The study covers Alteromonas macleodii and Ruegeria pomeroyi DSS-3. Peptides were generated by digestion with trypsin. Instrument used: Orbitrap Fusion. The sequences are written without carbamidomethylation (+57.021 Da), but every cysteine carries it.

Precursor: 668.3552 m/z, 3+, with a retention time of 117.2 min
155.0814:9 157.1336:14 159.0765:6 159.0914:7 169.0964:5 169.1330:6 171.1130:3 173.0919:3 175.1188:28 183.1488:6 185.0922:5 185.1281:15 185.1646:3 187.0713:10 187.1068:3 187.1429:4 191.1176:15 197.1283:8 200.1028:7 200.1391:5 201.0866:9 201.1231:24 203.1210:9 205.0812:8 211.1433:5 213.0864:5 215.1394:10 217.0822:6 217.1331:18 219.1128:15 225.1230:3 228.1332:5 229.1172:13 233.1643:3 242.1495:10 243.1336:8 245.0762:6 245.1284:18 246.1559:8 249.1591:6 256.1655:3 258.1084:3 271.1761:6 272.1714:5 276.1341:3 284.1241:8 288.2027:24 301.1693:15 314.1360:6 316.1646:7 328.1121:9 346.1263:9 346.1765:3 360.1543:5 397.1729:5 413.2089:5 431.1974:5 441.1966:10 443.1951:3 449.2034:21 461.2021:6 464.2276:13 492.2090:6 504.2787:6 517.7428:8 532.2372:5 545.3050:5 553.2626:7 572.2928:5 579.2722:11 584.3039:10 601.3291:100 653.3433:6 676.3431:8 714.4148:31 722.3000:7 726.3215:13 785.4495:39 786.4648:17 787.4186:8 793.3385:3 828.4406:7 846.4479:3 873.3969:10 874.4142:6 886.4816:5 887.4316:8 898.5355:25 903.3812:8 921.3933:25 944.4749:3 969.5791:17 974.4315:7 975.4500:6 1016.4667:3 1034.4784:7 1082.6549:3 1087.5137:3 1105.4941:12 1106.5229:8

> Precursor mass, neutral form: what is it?
First m/z − 1.00728, then × 3: 2002.044 Da.

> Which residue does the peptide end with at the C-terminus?
Arginine, symbol R.

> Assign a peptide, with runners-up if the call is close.
FASGETEAQLALALPSELR
How sure: high

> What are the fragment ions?
ion	m/z
internal LA-CO	157.1336
internal AS	159.0765
internal EA-CO	173.0919
y1+	175.1188
internal LP-CO	183.1488
internal PS	185.0922
internal LA	185.1281
internal GE	187.0713
a2+	191.1176
internal AQ	200.1028
internal EA	201.0866
internal LP	211.1433
internal EL-CO	215.1394
internal SE	217.0822
b2+	219.1128
internal EL-H2O	225.1230
internal QL	242.1495
internal EL	243.1336
internal ALA	256.1655
y2-NH3+	271.1761
y2+	288.2027
y5++	301.1693
internal PSE	314.1360
b5+	492.2090
y4+	504.2787
y5-NH3+	584.3039
y5+	601.3291
y6+	714.4148
b7+	722.3000
y7+	785.4495
b8+	793.3385
y8+	898.5355
b9-H2O+	903.3812
b9+	921.3933
y9+	969.5791
b10-H2O+	1016.4667
b10+	1034.4784
y10+	1082.6549
b11-H2O+	1087.5137

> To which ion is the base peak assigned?
That's y5+ at m/z 601.3291, in other words the last 5 residues (PSELR), charge 1+.